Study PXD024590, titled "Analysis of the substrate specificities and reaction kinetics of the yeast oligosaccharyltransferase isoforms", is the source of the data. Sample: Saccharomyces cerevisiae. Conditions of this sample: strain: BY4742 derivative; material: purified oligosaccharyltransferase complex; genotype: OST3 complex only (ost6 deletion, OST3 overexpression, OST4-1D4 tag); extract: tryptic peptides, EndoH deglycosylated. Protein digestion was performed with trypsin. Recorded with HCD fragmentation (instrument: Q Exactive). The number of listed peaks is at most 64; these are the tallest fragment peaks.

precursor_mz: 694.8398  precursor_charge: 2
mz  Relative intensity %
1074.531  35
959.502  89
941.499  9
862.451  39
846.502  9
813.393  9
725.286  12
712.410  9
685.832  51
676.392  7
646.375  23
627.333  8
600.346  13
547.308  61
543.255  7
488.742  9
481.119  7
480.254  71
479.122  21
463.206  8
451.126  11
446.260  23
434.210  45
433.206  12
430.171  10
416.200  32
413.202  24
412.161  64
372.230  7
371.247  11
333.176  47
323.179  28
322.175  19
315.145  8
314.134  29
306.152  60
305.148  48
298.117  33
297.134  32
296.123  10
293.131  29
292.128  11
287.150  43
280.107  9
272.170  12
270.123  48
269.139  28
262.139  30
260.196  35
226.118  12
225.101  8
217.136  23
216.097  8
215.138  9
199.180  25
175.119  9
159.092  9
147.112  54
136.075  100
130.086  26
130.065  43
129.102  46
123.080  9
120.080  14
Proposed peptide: QWDPSEVTLADK (confidence 99%)
Modifications: none; Elemental formula: C61H93N15O22; Intensity explained: 53%; Cleavages seen: 9 of 11; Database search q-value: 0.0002; Protein: Zinc-regulated transporter 1 (ZRT1, P32804); Location: 11-22; Species: Saccharomyces cerevisiae; Measured neutral mass: 1387.665 Da; Order not shown by the fragments: Q1-W2, S5-E6
Fragment matches: 147.112 (y1), 262.139 (y2), 333.176 (y3), 446.260 (y4), 547.308 (y5), 646.375 (y6), 862.451 (y8), 959.502 (y9), 480.254 (y9++), 1074.531 (y10), 315.145 (b2), 430.171 (b3), 129.102 (y1-H2O), 130.086 (y1-NH3), 941.499 (y9-H2O), 297.134 (b2-H2O), 298.117 (b2-NH3), 412.161 (b3-H2O), 725.286 (b6-H2O), 287.150 (a2), 685.832 (precursor-H2O++), 215.138 (int. TL), 296.123 (int. PSE-H2O), 314.134 (int. PSE), 413.202 (int. PSEV), 627.333 (int. PSEVTL), 159.092 (immonium W)